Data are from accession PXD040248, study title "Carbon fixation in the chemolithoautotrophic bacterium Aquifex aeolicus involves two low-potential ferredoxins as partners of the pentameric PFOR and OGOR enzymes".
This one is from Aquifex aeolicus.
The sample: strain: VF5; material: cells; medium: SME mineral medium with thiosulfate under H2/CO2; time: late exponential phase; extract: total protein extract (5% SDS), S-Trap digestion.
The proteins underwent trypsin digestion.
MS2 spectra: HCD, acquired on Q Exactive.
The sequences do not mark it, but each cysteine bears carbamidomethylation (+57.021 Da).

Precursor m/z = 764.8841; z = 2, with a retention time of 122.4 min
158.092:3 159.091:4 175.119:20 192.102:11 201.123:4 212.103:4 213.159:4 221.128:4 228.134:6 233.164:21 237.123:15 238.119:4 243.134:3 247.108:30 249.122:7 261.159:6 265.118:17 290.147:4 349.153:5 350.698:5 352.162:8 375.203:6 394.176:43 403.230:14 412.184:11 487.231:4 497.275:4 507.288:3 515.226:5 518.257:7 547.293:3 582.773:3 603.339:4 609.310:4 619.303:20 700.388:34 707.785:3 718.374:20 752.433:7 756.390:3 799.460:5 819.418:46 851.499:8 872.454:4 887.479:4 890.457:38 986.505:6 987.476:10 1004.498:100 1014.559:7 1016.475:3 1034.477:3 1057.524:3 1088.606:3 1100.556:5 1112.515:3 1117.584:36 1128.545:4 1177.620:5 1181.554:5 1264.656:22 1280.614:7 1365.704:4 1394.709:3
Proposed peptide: YTFINATVTDIDR
Match confidence: 99%
Chemical formula: C68H105N17O23 | Monoisotopic mass: 1527.7569 Da | Precursor mass error: -2.1 ppm | From protein: Flavocytochrome C sulfide dehydrogenase (dhsU, O66598) | Position in protein: 111-123 | Observed mass: 1527.754 Da | Peptide ends: one end was not made by the enzyme
Peak identities:
y1 175.119
y2 290.147
y3 403.230
y4 518.257
y5 619.303
y6 718.374
y7 819.418
y8 890.457
y9 1004.498
y10 1117.584
y11 1264.656
y12 1365.704
b2 265.118
b3 412.184
y1-NH3 158.092
y8-H2O 872.454
y9-NH3 987.476
y10-NH3 1100.556
b2-H2O 247.108
b3-H2O 394.176
a2 237.123
internal TV 201.123
internal TF-CO 221.128
internal IN 228.134
internal FI-CO 233.164
internal TF 249.122
internal FI 261.159
internal FIN 375.203